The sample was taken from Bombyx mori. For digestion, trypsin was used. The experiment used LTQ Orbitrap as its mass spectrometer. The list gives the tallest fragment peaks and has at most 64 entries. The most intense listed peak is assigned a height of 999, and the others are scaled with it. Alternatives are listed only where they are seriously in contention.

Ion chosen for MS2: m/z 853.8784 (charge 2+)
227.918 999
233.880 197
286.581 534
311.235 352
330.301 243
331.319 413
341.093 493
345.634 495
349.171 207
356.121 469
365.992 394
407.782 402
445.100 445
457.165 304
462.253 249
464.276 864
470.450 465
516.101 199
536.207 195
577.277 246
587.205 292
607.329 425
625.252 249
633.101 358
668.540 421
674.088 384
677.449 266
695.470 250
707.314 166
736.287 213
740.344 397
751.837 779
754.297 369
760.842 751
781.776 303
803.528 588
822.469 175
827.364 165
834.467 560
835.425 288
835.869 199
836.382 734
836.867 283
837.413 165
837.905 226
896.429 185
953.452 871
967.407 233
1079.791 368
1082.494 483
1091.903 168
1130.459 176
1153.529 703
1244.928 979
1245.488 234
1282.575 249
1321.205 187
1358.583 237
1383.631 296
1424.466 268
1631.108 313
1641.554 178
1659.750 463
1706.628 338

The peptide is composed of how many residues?
The peptide is 16 residues long.

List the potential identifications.
GEHTEAEGGVYDISN(+0.98)K
Confidence in the match: 95%
Runners-up: none

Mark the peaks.
y3 349.171
y4 462.253
b5-H2O 536.207
y5 577.277
b6 625.252
b7-H2O 736.287
y6 740.344
y14-H2O^2 751.837
b7 754.297
y14^2 760.842
y8 896.429
y9 953.452
b10 967.407
y10 1082.494
b11 1130.459
y11 1153.529
b12 1245.488
y12 1282.575
b13 1358.583
y13 1383.631

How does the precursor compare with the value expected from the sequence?
The error is -0.5 ppm relative to the theoretical m/z of 853.8788.

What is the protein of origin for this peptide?
arginine kinase (AK, K4PWX1), residues 342 to 357 (other genes whose proteins hold it: 1).

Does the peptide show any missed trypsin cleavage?
There are none.